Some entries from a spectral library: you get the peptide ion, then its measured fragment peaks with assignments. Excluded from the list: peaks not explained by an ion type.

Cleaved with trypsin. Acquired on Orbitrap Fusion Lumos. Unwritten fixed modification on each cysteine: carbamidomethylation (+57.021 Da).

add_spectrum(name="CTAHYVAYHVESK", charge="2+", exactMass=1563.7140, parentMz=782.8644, mz=[110.071,129.102,130.086,136.075,147.112,181.108,209.102,216.134,234.090,234.144,237.134,244.075,262.085,273.134,301.129,315.111,333.121,345.176,363.186,372.166,400.199,442.186,462.255,470.181,471.236,529.240,581.297,599.311,605.244,633.242,732.312,762.374,774.354,803.349,833.411,932.480,966.411,1075.476,1095.540,1103.472,1202.541,1232.611,1303.628,1331.582,1564.719], h=[100.0,9.3,5.5,6.2,8.0,7.7,9.6,8.0,12.3,30.5,8.7,12.1,9.1,7.7,14.3,16.2,7.6,35.6,28.3,19.2,8.5,14.6,19.0,29.1,18.3,5.6,5.3,18.5,19.8,25.8,14.7,8.5,6.4,41.8,28.9,29.8,71.9,29.2,38.4,70.1,24.0,18.6,5.2,21.9,51.3], ion=["immonium H","y1-H2O","y1-NH3","immonium Y","y1","internal-AH-CO","internal-AH","y2-H2O","a2","y2","internal-HV","b2-H2O","b2","internal-HY-CO","internal-HY","b3-H2O","b3","y3-H2O","y3","internal-AHY","internal-HYV","a4","y4","b4","internal-AHYV","internal-YHVE","y5-H2O","y5","a5","b5","b6","y6","precursor-NH3++","b7","y7","y8","b8","a9","y9","b9","b10","y10","y11","b11","precursor"])
Confidence in the match: 0.99

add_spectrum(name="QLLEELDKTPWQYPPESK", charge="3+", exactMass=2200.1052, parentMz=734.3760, mz=[101.070,129.102,136.076,147.112,159.091,199.107,214.155,215.138,224.139,225.122,227.102,234.145,242.149,243.133,244.129,256.144,259.092,284.139,324.156,338.207,345.175,355.234,372.175,412.198,460.239,466.266,467.253,539.280,557.292,575.263,595.311,720.356,741.393,823.420,831.390,848.419,859.429,951.505,1034.500,1131.545,1232.583], h=[4.5,13.5,7.2,5.9,6.3,3.4,27.3,4.3,9.6,3.6,3.8,13.8,12.5,12.5,6.3,6.1,6.6,8.1,9.0,8.1,3.5,4.7,9.4,8.0,15.7,4.9,5.2,10.2,100.0,7.0,5.6,26.5,4.3,12.8,8.3,9.2,5.0,4.0,5.1,30.8,4.4], ion=["a1","y1-H2O","immonium Y","y1","immonium W","internal-TP","a2","internal-LE-CO","b2-H2O","b2-NH3","internal-PE","y2","b2","internal-LE","internal-DK","internal-PW-CO","internal-EE","internal-PW","internal-PPE","b3-NH3","y3-H2O","b3","internal-LEE","internal-PWQ","y4","b4-H2O","b4-NH3","y5-H2O","y5","internal-PWQY","b5-H2O","y6","b12++","b7-H2O","y7-NH3","y7","y14++","b8-H2O","y8","y9","y10"])
Confidence in the match: 0.99

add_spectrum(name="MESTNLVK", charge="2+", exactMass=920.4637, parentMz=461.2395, mz=[102.055,104.053,129.102,130.086,147.113,233.095,246.181,261.089,285.118,303.130,329.182,359.264,416.214,473.306,574.357,661.386,772.417,790.429], h=[10.7,82.6,13.0,13.6,24.7,81.5,15.4,33.7,6.9,26.4,6.8,11.0,34.7,9.2,10.9,100.0,21.2,71.1], ion=["immonium E","immonium M","y1-H2O","y1-NH3","y1","a2","y2","b2","internal-STN-H2O","internal-STN","internal-TNL","y3","internal-STNL","y4","y5","y6","y7-H2O","y7"])
Confidence in the match: 0.99

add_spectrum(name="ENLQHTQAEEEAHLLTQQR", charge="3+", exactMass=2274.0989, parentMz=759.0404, mz=[102.055,110.071,175.118,209.103,223.155,226.082,230.112,239.113,244.093,251.151,259.092,303.178,339.167,356.193,357.176,431.236,532.283,603.813,622.289,645.367,677.335,712.855,723.340,767.882,807.359,833.389,851.400,895.509,895.939,904.425,966.546,1051.487,1095.595,1180.515,1224.625,1291.549,1309.563,1353.664,1380.600,1424.708,1499.653,1535.742,1552.770,1653.819,1772.861,1918.933], h=[8.1,69.1,10.5,5.3,4.7,13.4,6.9,8.2,31.7,5.9,5.0,5.5,15.0,4.5,11.5,9.1,43.4,4.4,6.9,100.0,9.3,6.4,6.8,5.0,5.9,8.7,5.2,66.8,34.2,7.9,37.0,8.2,12.4,8.0,20.4,8.0,8.9,5.4,12.2,16.1,12.2,18.8,15.8,47.6,38.7,5.6], ion=["a1","immonium H","y1","internal-AH","internal-HL-CO","b2-H2O","internal-TQ","internal-HT","b2","internal-HL","internal-EE","y2","b3-H2O","internal-NLQ","b3","y3","y4","y10-H2O++","b5","y5","y11++","y12++","b6","y13-H2O++","b14-NH3++","b7-H2O","b7","y7","y15++","b8-H2O","y8","b9","y9","b10","y10","b11-H2O","b11","y11","b12","y12","b13-H2O","y13-NH3","y13","y14","y15-H2O","y16"])
Confidence in the match: 0.99